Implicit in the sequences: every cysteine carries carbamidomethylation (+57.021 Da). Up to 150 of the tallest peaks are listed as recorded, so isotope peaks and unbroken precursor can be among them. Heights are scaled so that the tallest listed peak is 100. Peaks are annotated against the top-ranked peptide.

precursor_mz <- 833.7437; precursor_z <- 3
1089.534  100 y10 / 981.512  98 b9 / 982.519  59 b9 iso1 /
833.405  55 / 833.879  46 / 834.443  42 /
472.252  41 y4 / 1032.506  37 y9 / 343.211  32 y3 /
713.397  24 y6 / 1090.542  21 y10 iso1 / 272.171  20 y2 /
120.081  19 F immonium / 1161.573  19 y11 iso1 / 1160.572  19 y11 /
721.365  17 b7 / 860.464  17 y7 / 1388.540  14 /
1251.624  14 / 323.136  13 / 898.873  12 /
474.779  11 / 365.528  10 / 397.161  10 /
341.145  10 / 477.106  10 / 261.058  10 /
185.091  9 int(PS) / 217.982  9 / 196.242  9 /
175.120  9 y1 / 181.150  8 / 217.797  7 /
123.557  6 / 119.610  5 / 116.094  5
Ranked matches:
* LSGHPTQIFPSSSAGGDFQLEAPR - 90%
PTMs: none
Intensity explained: 64%
Bond coverage: 11 of 23
Source protein: Zinc finger protein 169 (ZNF169, Q14929)
Position in protein: 112-135
Taxon: Homo sapiens
Precursor neutral mass: 2498.209 Da
Residues whose order the peaks leave open: L1-Q7, I8-F9, P10-S13, G16-D17, Q19-L20

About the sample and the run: Species: Homo sapiens. Fragmented by HCD.